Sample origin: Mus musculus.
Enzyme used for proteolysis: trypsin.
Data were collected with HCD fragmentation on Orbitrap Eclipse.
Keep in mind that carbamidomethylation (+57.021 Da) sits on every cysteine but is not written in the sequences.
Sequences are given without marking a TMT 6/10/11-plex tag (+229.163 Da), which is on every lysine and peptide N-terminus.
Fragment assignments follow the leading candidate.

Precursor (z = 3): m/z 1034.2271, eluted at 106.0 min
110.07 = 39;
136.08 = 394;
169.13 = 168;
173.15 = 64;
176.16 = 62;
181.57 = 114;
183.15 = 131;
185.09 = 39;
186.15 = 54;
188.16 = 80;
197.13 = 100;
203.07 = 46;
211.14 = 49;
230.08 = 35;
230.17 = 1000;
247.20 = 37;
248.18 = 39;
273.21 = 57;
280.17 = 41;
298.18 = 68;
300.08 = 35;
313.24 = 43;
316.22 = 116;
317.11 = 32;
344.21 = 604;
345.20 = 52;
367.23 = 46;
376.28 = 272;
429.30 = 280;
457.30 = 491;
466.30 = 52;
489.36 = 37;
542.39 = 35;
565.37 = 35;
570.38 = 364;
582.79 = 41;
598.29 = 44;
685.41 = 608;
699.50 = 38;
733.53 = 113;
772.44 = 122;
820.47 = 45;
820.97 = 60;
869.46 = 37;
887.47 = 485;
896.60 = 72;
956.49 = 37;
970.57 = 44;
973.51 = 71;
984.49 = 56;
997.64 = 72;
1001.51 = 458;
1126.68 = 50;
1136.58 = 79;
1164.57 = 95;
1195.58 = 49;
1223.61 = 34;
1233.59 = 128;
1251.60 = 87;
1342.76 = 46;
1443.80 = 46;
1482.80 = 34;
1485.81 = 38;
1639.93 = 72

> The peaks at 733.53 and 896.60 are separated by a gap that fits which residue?
Subtraction gives 163.07, which matches the residue mass of tyrosine (Y) (163.06).

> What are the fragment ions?
376.28 = y1 +K, 733.53 = y2 +K, 896.60 = y3 +Y, 997.64 = y4 +T, 1126.68 = y5 +E, 1342.76 = y7 +SE, 1443.80 = y8 +T, 1639.93 = y10 +PV, 820.47 = y10^2+, 344.21 = b1 +N, 457.30 = b2 +I, 570.38 = b3 +L, 685.41 = b4 +D, 772.44 = b5 +S, 887.47 = b6 +D, 1001.51 = b7 +N, 1164.57 = b8 +Y, 1251.60 = b9 +S, 869.46 = b6-18, 984.49 = b7-17, 1233.59 = b9-18, 316.22 = a1, 429.30 = a2, 542.39 = a3, 973.51 = a7, 1136.58 = a8, 1223.61 = a9, 169.13 = internal-PV-28, 183.15 = internal-PI-28, 185.09 = internal-SP, 197.13 = internal-PV, 203.07 = internal-DS, 211.14 = internal-PI, 230.08 = internal-DN, 280.17 = internal-SPI-18, 298.18 = internal-SPI, 317.11 = internal-SDN, 136.08 = imm Y, 230.17 = tag ion, 820.97 = y10^2+ isotope

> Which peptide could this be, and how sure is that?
{"NILDSDNYSPIPVTSEETYKK": "99%"}